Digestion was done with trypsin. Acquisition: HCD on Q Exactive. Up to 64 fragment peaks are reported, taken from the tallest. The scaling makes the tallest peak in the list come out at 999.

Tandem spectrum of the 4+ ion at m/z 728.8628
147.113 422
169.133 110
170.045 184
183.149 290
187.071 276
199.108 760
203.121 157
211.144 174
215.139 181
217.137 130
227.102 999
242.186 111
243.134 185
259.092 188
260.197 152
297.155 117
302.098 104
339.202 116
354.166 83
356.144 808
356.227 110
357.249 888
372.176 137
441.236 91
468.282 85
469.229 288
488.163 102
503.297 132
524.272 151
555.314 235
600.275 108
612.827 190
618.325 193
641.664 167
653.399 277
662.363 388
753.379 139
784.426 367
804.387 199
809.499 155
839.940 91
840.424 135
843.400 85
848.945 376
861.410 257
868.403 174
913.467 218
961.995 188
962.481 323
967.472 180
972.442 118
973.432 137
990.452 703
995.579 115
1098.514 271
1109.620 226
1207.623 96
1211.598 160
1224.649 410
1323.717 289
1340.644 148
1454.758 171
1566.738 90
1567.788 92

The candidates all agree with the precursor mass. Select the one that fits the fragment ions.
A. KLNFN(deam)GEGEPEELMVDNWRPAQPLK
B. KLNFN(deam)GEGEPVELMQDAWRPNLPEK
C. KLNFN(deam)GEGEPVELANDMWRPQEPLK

A, which is KLNFN(deam)GEGEPEELMVDNWRPAQPLK.

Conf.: 0.98
Annotation:
147.11: y(1)
183.15: PL-CO internal
187.07: GE internal
199.11: EP-CO internal
211.14: PL internal
215.14: EL-CO internal
227.10: EP internal
242.19: b(2)
243.13: EL internal
259.09: EE internal
260.20: y(2)
297.16: PAQ internal
302.10: N(deam)GE internal
339.20: b(3)-NH3
354.17: EEL-H2O internal
356.14: EPE internal
356.23: b(3)
357.25: y(3)
372.18: EEL internal
468.28: y(4)-NH3
469.23: PEEL internal
503.30: b(4)
555.31: y(9)++
612.83: y(10)++
618.33: b(5)
641.66: y(16)+++
653.40: y(6)
662.36: y(11)++
784.43: y(13)++
804.39: b(7)
809.50: y(7)
839.94: y(14)-H2O++
840.42: y(14)-NH3++
843.40: b(8)-H2O
848.95: y(14)++
861.41: b(8)
913.47: y(15)++
962.00: y(16)++
972.44: b(9)-H2O
973.43: b(9)-NH3
990.45: b(9)
995.58: y(8)
1109.62: y(9)
1207.62: y(10)-NH3
1224.65: y(10)
1323.72: y(11)
1454.76: y(12)